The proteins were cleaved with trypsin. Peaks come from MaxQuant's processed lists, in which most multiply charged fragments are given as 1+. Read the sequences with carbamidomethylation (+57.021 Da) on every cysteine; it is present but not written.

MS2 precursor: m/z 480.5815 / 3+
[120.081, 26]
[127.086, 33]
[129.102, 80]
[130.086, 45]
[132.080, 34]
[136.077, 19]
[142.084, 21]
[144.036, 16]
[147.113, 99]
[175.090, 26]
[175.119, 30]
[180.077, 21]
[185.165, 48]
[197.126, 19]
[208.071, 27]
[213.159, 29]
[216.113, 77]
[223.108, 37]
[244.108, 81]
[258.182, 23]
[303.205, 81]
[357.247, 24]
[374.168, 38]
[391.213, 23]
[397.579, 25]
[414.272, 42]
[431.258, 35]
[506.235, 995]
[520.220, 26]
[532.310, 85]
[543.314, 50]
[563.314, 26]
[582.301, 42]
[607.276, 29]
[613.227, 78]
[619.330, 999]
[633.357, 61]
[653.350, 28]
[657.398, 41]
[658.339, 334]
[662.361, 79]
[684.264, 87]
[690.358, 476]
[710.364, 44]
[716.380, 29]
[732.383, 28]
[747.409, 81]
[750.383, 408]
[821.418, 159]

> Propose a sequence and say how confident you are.
RAYDIAMSTQGVK (confident)

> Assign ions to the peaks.
147.113 y1, 303.205 y3, 431.258 y4, 532.310 y5, 750.383 y7, 821.418 y8, 391.213 b3, 506.235 b4, 619.330 b5, 690.358 b6, 129.102 y1-H2O, 130.086 y1-NH3, 732.383 y7-H2O, 662.361 a6, 374.168 internal STQG, 136.077 Y immonium